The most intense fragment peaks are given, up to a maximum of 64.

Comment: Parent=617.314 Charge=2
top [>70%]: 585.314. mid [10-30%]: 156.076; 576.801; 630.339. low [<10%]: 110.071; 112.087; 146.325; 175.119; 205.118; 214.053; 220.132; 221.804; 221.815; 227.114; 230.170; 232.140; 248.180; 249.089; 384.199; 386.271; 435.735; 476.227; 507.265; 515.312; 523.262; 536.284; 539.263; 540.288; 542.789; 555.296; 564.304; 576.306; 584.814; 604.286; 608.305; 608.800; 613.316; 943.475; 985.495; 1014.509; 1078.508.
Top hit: (tmt)-REDQPM(ox)GR
Assignment confidence: firm, 99%
Modifications: a TMT 6/10/11-plex tag on the N-terminus and oxidation on M6
Monoisotopic mass: 1232.6135 Da
Bond coverage: 6 of 7
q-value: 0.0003
Stretches of unproven order: P5-M6
Peaks accounted for: imm R-NH3 = 112.087, y1 = 175.119, intact tag = 230.170, y2 = 232.140, b1 = 386.271, y4 = 476.227, b2 = 515.312, y5-CH4SO = 540.288, parent-CH4SO^2 = 585.314, y5 = 604.286, parent-H2O^2 = 608.305, parent-NH3^2 = 608.800, b3-NH3 = 613.316, b3 = 630.339

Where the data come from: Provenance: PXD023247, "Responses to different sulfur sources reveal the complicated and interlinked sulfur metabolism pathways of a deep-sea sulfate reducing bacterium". Sampled organism(s): Oceanidesulfovibrio marinus. Recorded for this sample: run type: fraction series; strain: CS1; material: cells. For digestion, trypsin was used. Spectra were acquired by HCD fragmentation; the instrument was Q Exactive Plus.